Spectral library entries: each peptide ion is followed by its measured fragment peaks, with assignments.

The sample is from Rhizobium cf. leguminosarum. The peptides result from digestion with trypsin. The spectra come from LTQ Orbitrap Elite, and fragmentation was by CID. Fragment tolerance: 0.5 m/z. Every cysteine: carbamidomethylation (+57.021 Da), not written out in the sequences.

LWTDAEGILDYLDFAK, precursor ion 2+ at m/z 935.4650
480.09: 0.140 y4
591.24: 0.125
593.24: 0.109 y5
698.25: 0.183 b6-H2O
700.27: 0.105
716.27: 0.149 b6
718.36: 0.173
756.43: 0.109 y6
757.36: 0.216
780.19: 0.105
786.30: 0.122
833.84: 0.352
854.79: 0.109
868.29: 0.146 b8-H2O
869.62: 0.141
871.28: 0.640 y7
871.62: 0.224
872.18: 0.249
872.46: 0.259
886.33: 0.384 b8
887.36: 0.243 b8 M+1
914.31: 0.133
917.27: 0.202
917.81: 0.327
918.15: 0.134
918.65: 0.117
921.70: 0.112
924.87: 0.160
926.44: 0.143 parent-H2O++
962.44: 0.135
981.37: 0.108 b9-H2O
984.39: 1.000 y8
985.39: 0.786 y8 M+1
999.41: 0.269 b9
1079.64: 0.111
1083.54: 0.137
1091.59: 0.416
1092.55: 0.189
1097.43: 0.235 y9
1098.45: 0.118 y9 M+1
1114.47: 0.108 b10
1131.43: 0.185
1132.15: 0.126
1154.60: 0.889 y10
1155.49: 0.550 y10 M+1
1172.44: 0.118
1201.88: 0.124
1204.61: 0.127
1205.76: 0.235
1281.44: 0.154
1283.62: 0.260 y11
1284.68: 0.194 y11 M+1
1329.89: 0.110
1335.62: 0.154
1336.61: 0.200 y12-H2O
1390.63: 0.118 b12
1391.65: 0.120 b12 M+1
1469.58: 0.142 y13
1470.67: 0.131 y13 M+1
1505.70: 0.136 b13
1537.79: 0.317
1538.75: 0.141
1570.64: 0.317 y14
1571.77: 0.268 y14 M+1
Match confidence: 99%

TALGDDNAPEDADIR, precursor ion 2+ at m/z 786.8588
288.01: 0.115 y2
401.02: 0.052
403.09: 0.045 y3
416.17: 0.037
430.16: 0.022 a5
456.10: 0.026
458.17: 0.028 b5
473.00: 0.029
474.11: 0.039 y4
498.01: 0.028
545.20: 0.050 a6
569.11: 0.033
570.19: 0.021
573.15: 0.037 b6
586.19: 0.021
589.24: 0.043 y5
644.22: 0.041 y12++
644.89: 0.032
652.17: 0.039
669.28: 0.030 b7-H2O
670.19: 0.073 b7-NH3
671.16: 0.032 b7-NH3 M+1
672.35: 0.083
687.32: 0.051 b7
691.76: 0.040
700.72: 0.364 y13++
701.20: 0.224
702.16: 0.040
715.36: 0.052
722.18: 0.024
723.19: 0.055
724.28: 0.020
740.20: 0.120 b8-H2O
741.22: 0.150 b8-NH3
742.28: 0.041 b8-NH3 M+1
758.27: 0.199 b8
759.19: 0.075 b8 M+1
768.46: 0.031
769.33: 0.097
770.28: 0.031
778.22: 0.033
815.35: 1.000 y7
816.29: 0.296 y7 M+1
886.34: 0.178 y8
887.37: 0.070 y8 M+1
957.51: 0.060
958.46: 0.024
984.44: 0.035 b10
1000.46: 0.101 y9
1001.46: 0.050 y9 M+1
1086.52: 0.031
1099.37: 0.039 b11
1100.45: 0.023 b11 M+1
1113.37: 0.024
1115.45: 0.068 y10
1116.56: 0.034 y10 M+1
1170.45: 0.024 b12
1230.52: 0.039 y11
1285.53: 0.102 b13
1286.53: 0.038 b13 M+1
1287.56: 0.147 y12
1288.56: 0.074 y12 M+1
1399.61: 0.032
1400.66: 0.025
Match confidence: 99%

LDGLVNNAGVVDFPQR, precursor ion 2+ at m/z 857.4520
400.03: 0.638 y3
401.02: 0.127 y3 M+1
498.04: 0.123 b5
547.10: 0.808 y4
548.19: 0.198 y4 M+1
655.56: 0.152
662.19: 0.666 y5
663.19: 0.189 y5 M+1
664.17: 0.202
709.20: 0.145 b7-NH3
710.97: 0.148
723.23: 0.168
743.28: 0.153 y14++ or y6-H2O
747.79: 0.115
761.21: 1.000 y6
762.27: 0.435 y6 M+1
763.20: 0.137
765.19: 0.202
766.04: 0.162
774.77: 0.213
775.11: 0.263
779.22: 0.162 b8-H2O
780.27: 0.312
797.28: 0.177 b8
834.70: 0.123
836.27: 0.347 b9-H2O
837.28: 0.191
839.33: 0.154
839.88: 0.195
840.22: 0.332
840.83: 0.156
878.28: 0.397
879.30: 0.116
917.35: 0.818 y8
918.34: 0.581 y8 M+1
936.33: 0.335 b10-NH3
937.31: 0.171 b10-NH3 M+1
953.36: 0.237 b10
988.35: 0.334 y9
989.38: 0.344
991.37: 0.403
992.37: 0.278
998.39: 0.112
1035.39: 0.206 b11-NH3
1052.38: 0.274 b11
1053.39: 0.148 b11 M+1
1102.38: 0.363 y10
1103.36: 0.210 y10 M+1
1120.37: 0.451
1121.45: 0.309
1150.48: 0.113 b12-NH3
1167.40: 0.411 b12
1168.40: 0.329 b12 M+1
1216.46: 0.883 y11
1217.47: 0.513 y11 M+1
1291.47: 0.111
1297.54: 0.204 y12-H2O or b13-NH3
1298.56: 0.163
1310.51: 0.222
1314.60: 0.255 b13
1315.54: 0.352 y12
1316.62: 0.229 y12 M+1
1420.46: 0.212
1420.64: 0.155
Match confidence: 99%

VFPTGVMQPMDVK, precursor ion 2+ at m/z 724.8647
246.00: 0.023 y2
329.02: 0.011
370.08: 0.017
395.94: 0.013
411.95: 0.014
429.88: 0.015
445.03: 0.012
448.11: 0.017
506.92: 0.012
525.18: 0.013
529.55: 0.011
540.68: 0.019
543.00: 0.023
563.10: 0.019
576.27: 0.014
589.16: 0.061 y5
592.61: 0.085 y11-H2O++
601.65: 1.000 y11++
603.11: 0.012
623.59: 0.016
631.61: 0.015
651.53: 0.010
660.24: 0.022
660.84: 0.030
661.16: 0.023
664.19: 0.034
665.21: 0.018
670.27: 0.015
675.17: 0.025 y12++
675.69: 0.012
700.20: 0.029 y6-NH3
701.12: 0.013 y6-NH3 M+1
706.67: 0.023
707.10: 0.018
707.70: 0.011
714.19: 0.012
715.27: 0.041 b7-NH3
715.71: 0.036 parent-H2O++
769.34: 0.013
777.19: 0.035
778.27: 0.019
784.33: 0.012
848.22: 0.067 y7
849.28: 0.012 y7 M+1
860.27: 0.043 b8
861.33: 0.014 b8 M+1
905.36: 0.078
906.36: 0.037
907.24: 0.013
928.37: 0.013
929.38: 0.036
930.36: 0.048 y8-NH3
947.35: 0.018
957.28: 0.030 b9
1001.35: 0.011
1004.39: 0.040 y9
1018.46: 0.055
1019.45: 0.043
1080.53: 0.143
1147.65: 0.010
1151.54: 0.022
1202.46: 0.080 y11
1203.45: 0.044 b11
1302.56: 0.031 b12
Match confidence: 99%

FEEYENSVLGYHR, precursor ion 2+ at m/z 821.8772
276.85: 0.103
311.98: 0.229 y2
359.03: 0.938
360.08: 0.169
406.01: 0.155 b3
475.11: 0.188 y3
516.10: 0.182
527.16: 0.139
532.16: 0.719 y4
533.05: 0.170 y4 M+1
534.17: 0.159
544.21: 0.177
604.19: 0.135
619.20: 0.270 y10++
645.27: 0.530 y5
646.29: 0.174 y5 M+1
655.29: 0.142
659.26: 0.237
674.91: 0.291
683.79: 0.269 y11++
684.19: 0.248
698.17: 0.102 b5
708.33: 0.262
708.77: 0.224
744.35: 0.227 y6
751.39: 0.129
757.35: 0.117
765.84: 0.108
772.37: 0.266
777.35: 1.000
778.35: 0.370
803.52: 0.353
804.36: 0.643
805.29: 0.174
812.23: 0.121 b6
812.87: 0.359
813.26: 0.435 parent-H2O++
831.39: 0.273 y7
832.34: 0.114 y7 M+1
871.35: 0.155
887.44: 0.140
945.38: 0.478 y8
946.40: 0.191 y8 M+1
988.53: 0.358
989.39: 0.153
1068.50: 0.166
1069.01: 0.192
1069.39: 0.114
1074.45: 0.329 y9
1075.48: 0.178 y9 M+1
1099.53: 0.215
1100.60: 0.110
1101.54: 0.147
1126.05: 0.153
1126.42: 0.313
1126.98: 0.139
1237.58: 0.214 y10
1287.71: 0.214
1288.68: 0.194
1366.64: 0.128 y11
1367.71: 0.128 y11 M+1
1395.72: 0.139
1468.65: 0.155 b12
1469.66: 0.109 b12 M+1
Match confidence: 99%